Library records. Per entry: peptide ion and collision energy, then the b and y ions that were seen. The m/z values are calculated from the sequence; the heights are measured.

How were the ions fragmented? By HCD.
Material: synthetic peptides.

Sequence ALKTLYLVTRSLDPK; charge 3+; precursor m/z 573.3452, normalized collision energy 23
<pre>
(147.113, 2) <y_1>
(185.128, 1) <b_2>
(244.166, 81) <y_2>
(313.223, 1) <b_3>
(414.271, 1) <b_4>
(527.355, 2) <b_5>
(580.364, 2) <b_10++>
(596.340, 1) <y_10++>
(703.406, 5) <y_12++>
(737.935, 100) <b_13++>
(767.454, 3) <y_13++>
</pre>

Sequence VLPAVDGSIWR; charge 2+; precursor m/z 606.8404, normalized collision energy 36
<pre>
(175.119, 12) <y_1>
(213.160, 12) <b_2>
(310.213, 2) <b_3>
(361.198, 7) <y_2>
(474.282, 4) <y_3>
(500.764, 29) <y_9++>
(561.314, 6) <y_4>
(618.336, 96) <y_5>
(733.363, 83) <y_6>
(832.431, 100) <y_7>
(903.468, 86) <y_8>
(1000.521, 82) <y_9>
</pre>

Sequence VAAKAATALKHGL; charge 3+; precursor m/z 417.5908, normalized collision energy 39
<pre>
(132.102, 6) <y_1>
(171.113, 23) <b_2>
(189.123, 7) <y_2>
(221.145, 2) <b_5++>
(242.150, 3) <b_3>
(284.184, 2) <y_5++>
(319.703, 2) <y_6++>
(326.182, 100) <y_3>
(441.282, 4) <b_5>
(454.277, 21) <y_4>
(505.311, 4) <y_10++>
(512.319, 2) <b_6>
(567.361, 8) <y_5>
(638.398, 6) <y_6>
(739.446, 6) <y_7>
(810.483, 7) <y_8>
(881.520, 8) <y_9>
</pre>

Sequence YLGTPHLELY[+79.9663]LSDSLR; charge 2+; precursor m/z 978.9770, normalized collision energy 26
<pre>
(175.119, 4) <y_1>
(277.155, 4) <b_2>
(375.235, 8) <y_3>
(577.294, 3) <y_5>
(690.378, 4) <y_6>
(713.342, 3) <y_11++>
(761.869, 100) <y_12++>
(812.393, 8) <y_13++>
(840.903, 25) <y_14++>
(897.445, 9) <y_15++>
(911.462, 3) <b_8>
(933.408, 4) <y_7>
(1046.492, 8) <y_8>
(1175.534, 7) <y_9>
(1288.618, 11) <y_10>
(1380.660, 3) <b_11>
(1522.730, 16) <y_12>
</pre>

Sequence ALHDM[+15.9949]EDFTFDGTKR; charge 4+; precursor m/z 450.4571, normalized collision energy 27
<pre>
(175.119, 8) <y_1>
(185.128, 5) <b_2>
(202.634, 2) <y_3++>
(219.111, 4) <b_4++>
(231.145, 28) <y_4++>
(275.480, 2) <y_7+++>
(288.659, 9) <y_5++>
(292.628, 8) <b_5++>
(303.214, 5) <y_2>
(322.187, 8) <b_3>
(324.503, 6) <y_8+++>
(357.150, 14) <b_6++>
(362.193, 53) <y_6++>
(404.262, 3) <y_3>
(412.717, 100) <y_7++>
(414.663, 25) <b_7++>
(437.214, 21) <b_4>
(454.871, 2) <y_11+++>
(461.283, 36) <y_4>
(486.251, 77) <y_8++>
(488.197, 1) <b_8++>
(538.721, 2) <b_9++>
(538.900, 10) <y_13+++>
(543.764, 32) <y_9++>
(576.310, 56) <y_5>
(576.595, 9) <y_14+++>
(584.250, 22) <b_5>
(608.286, 6) <y_10++>
(713.292, 14) <b_6>
(723.378, 35) <y_6>
(739.317, 2) <y_12++>
(824.426, 14) <y_7>
(828.319, 17) <b_7>
(975.388, 2) <b_8>
</pre>

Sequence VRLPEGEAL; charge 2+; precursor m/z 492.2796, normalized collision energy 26
<pre>
(132.102, 36) <y_1>
(203.139, 37) <y_2>
(256.177, 5) <b_2>
(326.692, 2) <b_6++>
(369.261, 6) <b_3>
(391.214, 20) <b_7++>
(426.732, 19) <b_8++>
(595.356, 15) <b_5>
(615.298, 4) <y_6>
(652.378, 11) <b_6>
(728.383, 4) <y_7>
(781.420, 100) <b_7>
(852.457, 74) <b_8>
</pre>

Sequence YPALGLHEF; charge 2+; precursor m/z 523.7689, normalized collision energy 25
<pre>
(166.086, 13) <y_1>
(261.123, 16) <b_2>
(295.129, 3) <y_2>
(332.160, 9) <b_3>
(376.708, 5) <b_7++>
(393.711, 1) <y_7++>
(432.188, 6) <y_3>
(441.229, 25) <b_8++>
(442.237, 100) <y_8++>
(445.245, 6) <b_4>
(545.272, 2) <y_4>
(602.293, 20) <y_5>
(615.350, 2) <b_6>
(715.377, 15) <y_6>
(752.409, 8) <b_7>
(786.414, 37) <y_7>
(881.452, 5) <b_8>
(883.467, 20) <y_8>
</pre>

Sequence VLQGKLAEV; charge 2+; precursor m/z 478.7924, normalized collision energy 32
<pre>
(118.086, 100) <y_1>
(213.160, 65) <b_2>
(247.129, 51) <y_2>
(308.687, 56) <y_6++>
(320.213, 7) <b_6++>
(341.218, 14) <b_3>
(355.732, 10) <b_7++>
(372.716, 5) <y_7++>
(398.240, 3) <b_4>
(429.258, 11) <y_8++>
(431.250, 4) <y_4>
(559.345, 14) <y_5>
(616.366, 91) <y_6>
(639.419, 27) <b_6>
(710.456, 22) <b_7>
(744.425, 59) <y_7>
(839.499, 13) <b_8>
(857.509, 23) <y_8>
</pre>

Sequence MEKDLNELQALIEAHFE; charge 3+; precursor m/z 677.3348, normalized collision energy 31
<pre>
(261.090, 12) <b_2>
(295.129, 8) <y_2>
(429.721, 8) <y_7++>
(430.695, 30) <b_7++>
(432.188, 59) <y_3>
(465.240, 7) <y_8++>
(487.237, 17) <b_8++>
(503.225, 40) <y_4>
(504.212, 13) <b_4>
(551.266, 24) <b_9++>
(586.784, 22) <b_10++>
(617.296, 17) <b_5>
(632.267, 61) <y_5>
(745.352, 100) <y_6>
(858.436, 67) <y_7>
(860.382, 71) <b_7>
(929.473, 81) <y_8>
(973.466, 26) <b_8>
(1057.531, 30) <y_9>
(1101.525, 11) <b_9>
(1172.562, 16) <b_10>
</pre>

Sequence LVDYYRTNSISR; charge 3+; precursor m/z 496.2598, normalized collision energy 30
<pre>
(175.119, 3) <y_1>
(213.160, 5) <b_2>
(328.187, 1) <b_3>
(498.765, 5) <y_8++>
(580.296, 28) <y_9++>
(637.810, 100) <y_10++>
(677.358, 3) <y_6>
(687.344, 25) <y_11++>
</pre>

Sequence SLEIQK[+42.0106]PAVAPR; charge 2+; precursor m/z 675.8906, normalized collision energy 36
<pre>
(175.119, 5) <y_1>
(201.123, 38) <b_2>
(272.172, 10) <y_2>
(305.687, 3) <y_6++>
(330.166, 29) <b_3>
(343.209, 15) <y_3>
(390.740, 2) <y_7++>
(442.277, 3) <y_4>
(443.250, 3) <b_4>
(513.314, 4) <y_5>
(571.309, 1) <b_5>
(610.367, 100) <y_6>
(780.473, 36) <y_7>
(908.531, 43) <y_8>
(1021.615, 21) <y_9>
(1150.658, 13) <y_10>
</pre>

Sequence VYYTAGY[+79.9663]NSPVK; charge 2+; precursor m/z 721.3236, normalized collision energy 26
<pre>
(147.113, 6) <y_1>
(263.139, 84) <b_2>
(343.234, 10) <y_3>
(426.202, 21) <b_3>
(430.266, 4) <y_4>
(458.202, 9) <y_8++>
(508.726, 11) <y_9++>
(527.250, 12) <b_4>
(544.309, 6) <y_5>
(590.258, 56) <y_10++>
(598.287, 6) <b_5>
(655.309, 1) <b_6>
(671.789, 11) <y_11++>
(787.339, 11) <y_6>
(844.360, 100) <y_7>
(915.397, 90) <y_8>
(1016.445, 98) <y_9>
(1179.508, 79) <y_10>
(1342.572, 3) <y_11>
</pre>

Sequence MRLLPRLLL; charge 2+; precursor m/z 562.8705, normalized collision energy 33
<pre>
(132.102, 37) <y_1>
(245.186, 31) <y_2>
(288.149, 34) <b_2>
(384.239, 34) <b_6++>
(401.233, 11) <b_3>
(440.781, 15) <b_7++>
(497.323, 28) <b_8++>
(514.317, 24) <b_4>
(611.424, 64) <y_5>
(724.508, 43) <y_6>
(837.592, 100) <y_7>
</pre>

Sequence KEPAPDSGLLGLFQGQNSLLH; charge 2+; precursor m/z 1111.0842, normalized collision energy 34
<pre>
(156.077, 100) <y_1>
(258.145, 18) <b_2>
(269.161, 40) <y_2>
(355.198, 4) <b_3>
(382.245, 7) <y_3>
(426.235, 27) <b_4>
(469.277, 9) <y_4>
(583.320, 24) <y_5>
(589.824, 2) <b_12++>
(638.314, 18) <b_6>
(663.359, 1) <b_13++>
(711.378, 3) <y_6>
(755.899, 1) <b_15++>
(768.400, 24) <y_7>
(782.368, 2) <b_8>
(819.928, 1) <b_16++>
(876.949, 2) <b_17++>
(895.452, 8) <b_9>
(896.458, 9) <y_8>
(898.471, 19) <y_17++>
(920.465, 4) <b_18++>
(933.989, 2) <y_18++>
(982.515, 15) <y_19++>
(1008.536, 10) <b_10>
(1043.527, 23) <y_9>
(1065.557, 4) <b_11>
(1156.611, 7) <y_10>
(1178.642, 10) <b_12>
(1213.632, 29) <y_11>
(1325.710, 4) <b_13>
(1326.716, 11) <y_12>
(1439.801, 1) <y_13>
(1453.769, 1) <b_14>
</pre>